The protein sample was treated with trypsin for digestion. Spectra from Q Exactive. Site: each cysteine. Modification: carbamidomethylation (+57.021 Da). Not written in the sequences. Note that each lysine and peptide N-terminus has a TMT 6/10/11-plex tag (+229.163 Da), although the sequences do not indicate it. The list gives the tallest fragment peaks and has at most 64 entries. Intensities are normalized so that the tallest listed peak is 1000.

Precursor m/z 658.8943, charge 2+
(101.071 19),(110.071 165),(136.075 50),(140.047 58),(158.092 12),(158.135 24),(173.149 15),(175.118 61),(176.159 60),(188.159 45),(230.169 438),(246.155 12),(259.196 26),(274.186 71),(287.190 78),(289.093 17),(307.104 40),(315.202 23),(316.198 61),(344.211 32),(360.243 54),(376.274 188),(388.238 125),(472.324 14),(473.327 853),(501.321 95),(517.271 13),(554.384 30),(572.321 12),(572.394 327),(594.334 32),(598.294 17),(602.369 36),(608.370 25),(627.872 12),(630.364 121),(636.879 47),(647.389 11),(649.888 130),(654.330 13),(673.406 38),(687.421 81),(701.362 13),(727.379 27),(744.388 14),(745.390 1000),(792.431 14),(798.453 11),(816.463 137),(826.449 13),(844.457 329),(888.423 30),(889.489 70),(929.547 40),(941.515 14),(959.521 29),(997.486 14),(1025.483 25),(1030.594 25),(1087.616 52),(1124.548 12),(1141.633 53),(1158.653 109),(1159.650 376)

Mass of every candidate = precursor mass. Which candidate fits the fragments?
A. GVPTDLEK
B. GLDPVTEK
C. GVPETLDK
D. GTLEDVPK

Selected: D, GTLEDVPK.

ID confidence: secure, 99%
Fragment matches: [(745.39, "b5"), (473.33, "y2"), (230.17, "whole tag"), (844.46, "b6"), (572.39, "y3"), (376.27, "y1"), (816.46, "y5"), (649.89, "p-H2O^2+"), (388.24, "b2"), (630.36, "b4"), (501.32, "b3"), (687.42, "y4"), (287.19, "b1"), (360.24, "a2"), (929.55, "y6"), (602.37, "a4"), (344.21, "y4^2+"), (554.38, "y3-H2O"), (727.38, "b5-H2O"), (259.20, "a1"), (1030.59, "y7"), (941.52, "b7"), (826.45, "b6-H2O"), (798.45, "y5-H2O")]